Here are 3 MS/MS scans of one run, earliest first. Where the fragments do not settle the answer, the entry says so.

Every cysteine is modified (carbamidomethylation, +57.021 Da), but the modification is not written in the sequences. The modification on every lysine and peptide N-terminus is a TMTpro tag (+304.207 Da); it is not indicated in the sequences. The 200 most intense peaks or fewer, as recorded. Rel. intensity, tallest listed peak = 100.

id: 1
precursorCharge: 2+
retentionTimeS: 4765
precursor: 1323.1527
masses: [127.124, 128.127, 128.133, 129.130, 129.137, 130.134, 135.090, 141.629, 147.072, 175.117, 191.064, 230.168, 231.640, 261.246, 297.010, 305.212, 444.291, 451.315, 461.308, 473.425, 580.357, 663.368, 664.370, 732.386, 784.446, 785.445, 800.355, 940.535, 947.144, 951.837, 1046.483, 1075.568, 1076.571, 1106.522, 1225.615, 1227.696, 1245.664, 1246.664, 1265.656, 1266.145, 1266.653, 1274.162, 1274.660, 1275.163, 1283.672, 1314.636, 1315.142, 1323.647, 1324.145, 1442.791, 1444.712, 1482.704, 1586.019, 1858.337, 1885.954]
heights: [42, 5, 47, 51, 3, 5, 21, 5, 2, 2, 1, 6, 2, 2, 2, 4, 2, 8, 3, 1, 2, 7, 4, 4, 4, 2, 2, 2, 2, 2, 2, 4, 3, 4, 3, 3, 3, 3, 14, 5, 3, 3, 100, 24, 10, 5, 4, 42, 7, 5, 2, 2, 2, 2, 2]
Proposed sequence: RSDS(ph)ASSEPVGIYQGFEK (confidence 45%); else RSDSASS(ph)EPVGIYQGFEK (confidence 30%); else RSDSAS(ph)SEPVGIYQGFEK (confidence 20%)
Same sequence; the site is what is uncertain.
Protein: Protein kinase C delta type (PRKCD, Q05655)
Position in protein: 301-318
Precursor neutral mass: 2644.291 Da
Peak identities for the first candidate: {"127.124": "tag reporter", "128.127": "tag reporter", "128.133": "tag reporter", "129.130": "tag reporter", "129.137": "tag reporter", "130.134": "tag reporter", "305.212": "intact tag", "451.315": "y1", "461.308": "b1", "580.357": "y2", "663.368": "b3", "664.370": "b3 iso1", "732.386": "b4-H3PO4", "784.446": "y4", "785.445": "y4 iso1", "1075.568": "y6", "1076.571": "y6 iso1", "1106.522": "b8-H3PO4", "1245.664": "y8", "1246.664": "y8 iso1", "1274.162": "precursor-H3PO4++", "1314.636": "precursor-NH3++", "1315.142": "precursor-NH3++ iso1"}

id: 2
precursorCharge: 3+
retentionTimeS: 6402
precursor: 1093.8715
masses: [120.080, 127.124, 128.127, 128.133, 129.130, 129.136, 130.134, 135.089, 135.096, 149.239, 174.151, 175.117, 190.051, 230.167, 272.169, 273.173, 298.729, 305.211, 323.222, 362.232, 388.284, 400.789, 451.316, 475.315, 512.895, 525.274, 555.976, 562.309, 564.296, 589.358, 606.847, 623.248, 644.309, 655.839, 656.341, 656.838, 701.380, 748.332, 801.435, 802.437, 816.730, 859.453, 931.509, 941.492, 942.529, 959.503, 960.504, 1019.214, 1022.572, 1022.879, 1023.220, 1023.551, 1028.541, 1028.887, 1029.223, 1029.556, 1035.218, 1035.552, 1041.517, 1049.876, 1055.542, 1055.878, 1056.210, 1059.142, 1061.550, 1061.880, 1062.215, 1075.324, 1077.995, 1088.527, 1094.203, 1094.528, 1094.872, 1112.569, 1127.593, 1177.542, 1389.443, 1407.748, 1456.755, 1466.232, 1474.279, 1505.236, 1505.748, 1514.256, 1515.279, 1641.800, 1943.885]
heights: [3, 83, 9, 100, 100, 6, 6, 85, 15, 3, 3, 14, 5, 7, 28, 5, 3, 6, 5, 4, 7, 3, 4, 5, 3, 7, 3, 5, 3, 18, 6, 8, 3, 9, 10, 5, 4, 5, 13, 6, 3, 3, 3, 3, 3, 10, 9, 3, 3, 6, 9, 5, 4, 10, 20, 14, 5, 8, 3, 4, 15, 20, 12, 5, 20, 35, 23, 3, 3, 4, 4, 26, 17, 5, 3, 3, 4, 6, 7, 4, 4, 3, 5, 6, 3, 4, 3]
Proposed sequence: GLNPDGTPALSTLGGFS(ph)PASKPSS(ph)PR (confidence 55%); else GLNPDGTPALS(ph)TLGGFSPASKPSS(ph)PR (confidence 15%); else GLNPDGTPALSTLGGFS(ph)PASKPS(ph)SPR (confidence 5%); else GLNPDGTPALST(ph)LGGFSPASKPSS(ph)PR (confidence 5%)
Same sequence; the site is what is uncertain.
Precursor neutral mass: 3278.593 Da
Peak identities for the first candidate: {"120.080": "F immonium", "127.124": "tag reporter", "128.127": "tag reporter", "128.133": "tag reporter", "129.130": "tag reporter", "129.136": "tag reporter", "130.134": "tag reporter", "175.117": "y1", "272.169": "y2", "273.173": "y2 iso1", "305.211": "intact tag", "362.232": "b1", "475.315": "b2", "525.274": "y5-H3PO4", "589.358": "b3", "606.847": "y9-H3PO4++", "623.248": "y5", "655.839": "y9++", "656.341": "y9++ iso1", "656.838": "y9++ iso2", "801.435": "b5", "802.437": "b5 iso1", "931.509": "a7", "941.492": "b7-H2O", "959.503": "b7", "960.504": "b7 iso1", "1055.542": "y6", "1127.593": "b9"}

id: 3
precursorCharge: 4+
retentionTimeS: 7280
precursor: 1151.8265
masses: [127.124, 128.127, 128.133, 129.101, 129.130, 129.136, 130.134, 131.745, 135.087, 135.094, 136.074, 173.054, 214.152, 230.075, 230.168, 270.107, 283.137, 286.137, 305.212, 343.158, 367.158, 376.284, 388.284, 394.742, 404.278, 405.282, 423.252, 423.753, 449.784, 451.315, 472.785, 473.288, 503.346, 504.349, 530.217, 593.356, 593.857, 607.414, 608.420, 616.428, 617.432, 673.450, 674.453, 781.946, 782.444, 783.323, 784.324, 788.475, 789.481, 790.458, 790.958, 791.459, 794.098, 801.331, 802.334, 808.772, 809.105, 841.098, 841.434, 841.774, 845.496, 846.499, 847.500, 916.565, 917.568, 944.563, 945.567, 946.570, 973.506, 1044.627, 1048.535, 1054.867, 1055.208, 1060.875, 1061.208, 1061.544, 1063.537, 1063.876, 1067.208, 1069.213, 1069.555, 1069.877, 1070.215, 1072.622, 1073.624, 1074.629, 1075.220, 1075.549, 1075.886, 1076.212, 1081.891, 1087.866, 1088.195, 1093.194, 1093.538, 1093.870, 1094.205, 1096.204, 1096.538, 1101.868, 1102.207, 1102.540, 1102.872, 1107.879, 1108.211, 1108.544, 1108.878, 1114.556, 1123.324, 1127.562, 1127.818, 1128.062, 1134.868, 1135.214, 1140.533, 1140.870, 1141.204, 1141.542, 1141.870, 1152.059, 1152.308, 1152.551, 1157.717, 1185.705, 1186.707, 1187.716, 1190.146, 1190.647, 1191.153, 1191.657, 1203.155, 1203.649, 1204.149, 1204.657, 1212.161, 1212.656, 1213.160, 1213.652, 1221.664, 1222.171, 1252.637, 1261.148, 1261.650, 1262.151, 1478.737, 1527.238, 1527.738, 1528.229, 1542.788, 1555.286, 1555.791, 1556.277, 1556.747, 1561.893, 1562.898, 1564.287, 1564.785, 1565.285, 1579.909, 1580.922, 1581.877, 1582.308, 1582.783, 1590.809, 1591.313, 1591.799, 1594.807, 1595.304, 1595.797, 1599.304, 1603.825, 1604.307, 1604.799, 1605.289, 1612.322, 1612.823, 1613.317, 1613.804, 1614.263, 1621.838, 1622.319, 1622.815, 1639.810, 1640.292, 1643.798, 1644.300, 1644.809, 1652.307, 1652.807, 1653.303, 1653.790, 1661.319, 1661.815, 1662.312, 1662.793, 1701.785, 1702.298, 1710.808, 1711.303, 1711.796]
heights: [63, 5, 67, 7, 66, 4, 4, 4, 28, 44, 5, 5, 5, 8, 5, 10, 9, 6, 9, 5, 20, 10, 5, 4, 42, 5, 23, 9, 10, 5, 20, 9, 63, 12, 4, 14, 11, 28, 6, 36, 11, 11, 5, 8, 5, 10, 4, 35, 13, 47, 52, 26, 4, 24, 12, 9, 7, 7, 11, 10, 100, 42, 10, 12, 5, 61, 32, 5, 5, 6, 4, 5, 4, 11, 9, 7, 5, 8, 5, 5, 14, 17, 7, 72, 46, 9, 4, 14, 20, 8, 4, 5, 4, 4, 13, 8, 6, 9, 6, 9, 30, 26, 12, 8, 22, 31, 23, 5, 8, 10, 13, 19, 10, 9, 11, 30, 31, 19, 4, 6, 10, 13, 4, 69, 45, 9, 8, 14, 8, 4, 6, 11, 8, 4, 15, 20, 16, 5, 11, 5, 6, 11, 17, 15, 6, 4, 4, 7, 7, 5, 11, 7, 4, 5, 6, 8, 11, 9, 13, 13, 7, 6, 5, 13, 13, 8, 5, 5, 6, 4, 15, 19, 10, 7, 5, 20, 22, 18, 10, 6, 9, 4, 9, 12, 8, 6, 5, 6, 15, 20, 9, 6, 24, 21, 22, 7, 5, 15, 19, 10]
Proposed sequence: VVLGDGVQLPPGDYSTT(ph)PGGTLFSTT(ph)PGGTRIIYDRK (confidence 35%); else VVLGDGVQLPPGDYSTT(ph)PGGTLFS(ph)TTPGGTRIIYDRK (confidence 15%); else VVLGDGVQLPPGDYS(ph)TTPGGTLFSTT(ph)PGGTRIIYDRK (confidence 10%); else VVLGDGVQLPPGDYSTT(ph)PGGTLFST(ph)TPGGTRIIYDRK (confidence 5%)
Same sequence; the site is what is uncertain.
Precursor neutral mass: 4603.277 Da
Peak identities for the first candidate: {"127.124": "tag reporter", "128.127": "tag reporter", "128.133": "tag reporter", "129.130": "tag reporter", "129.136": "tag reporter", "130.134": "tag reporter", "136.074": "Y immonium", "173.054": "internal GD", "230.075": "internal GDG", "270.107": "internal PGD", "286.137": "internal LGD", "305.212": "intact tag", "343.158": "internal LGDG", "367.158": "internal PPGD", "376.284": "a1", "404.278": "b1", "405.282": "b1 iso1", "451.315": "y1", "503.346": "b2", "504.349": "b2 iso1", "530.217": "internal PPGDY", "607.414": "y2", "608.420": "y2 iso1", "616.428": "b3", "617.432": "b3 iso1", "673.450": "b4", "674.453": "b4 iso1", "781.946": "y11-NH3++", "782.444": "y11-NH3++ iso1", "788.475": "b5", "789.481": "b5 iso1", "790.458": "y11++", "790.958": "y11++ iso1", "791.459": "y11++ iso2", "841.098": "y20+++", "841.434": "y20+++ iso1", "841.774": "y20+++ iso2", "845.496": "b6", "846.499": "b6 iso1", "847.500": "b6 iso2", "916.565": "a7", "917.568": "a7 iso1", "944.563": "b7", "945.567": "b7 iso1", "946.570": "b7 iso2", "1044.627": "a8", "1048.535": "y15++", "1072.622": "b8", "1073.624": "b8 iso1", "1074.629": "b8 iso2", "1140.533": "y28+++", "1140.870": "y28+++ iso1", "1141.204": "y28+++ iso2", "1141.542": "y28+++ iso3", "1157.717": "a9", "1185.705": "b9", "1186.707": "b9 iso1", "1187.716": "b9 iso2", "1212.161": "y20-H3PO4++", "1212.656": "y20-H3PO4++ iso1", "1213.160": "y20-H3PO4++ iso2", "1213.652": "y20-H3PO4++ iso3", "1252.637": "y20-NH3++", "1261.148": "y20++", "1261.650": "y20++ iso1", "1262.151": "y20++ iso2", "1561.893": "y11-H2O", "1562.898": "y11-H2O iso1", "1579.909": "y11", "1580.922": "y11 iso1", "1661.319": "y28-H3PO4++", "1701.785": "y28-NH3++", "1702.298": "y28-NH3++ iso1"}

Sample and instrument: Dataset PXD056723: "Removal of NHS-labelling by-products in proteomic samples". Species listed for the study: Homo sapiens and Bos taurus. Tryptic digests labelled with TMTpro, quenched/treated with Tris, hydroxylamine or methylamine (or methanol, ammonium hydroxide for protein mix, 3 h); channels pooled and phosphopeptides enriched with magnetic Zr IMAC beads; LC-MS/MS on Orbitrap Ascend. Sample conditions: strain: Expi293; material: cell line tryptic peptides; treatment: pooled quench conditions; extract: phosphopeptide enriched (Zr IMAC); pooled channels: Tris, hydroxylamine, methylamine quench. Proteins were subjected to digestion with trypsin. Recorded with HCD fragmentation (instrument: Orbitrap Ascend).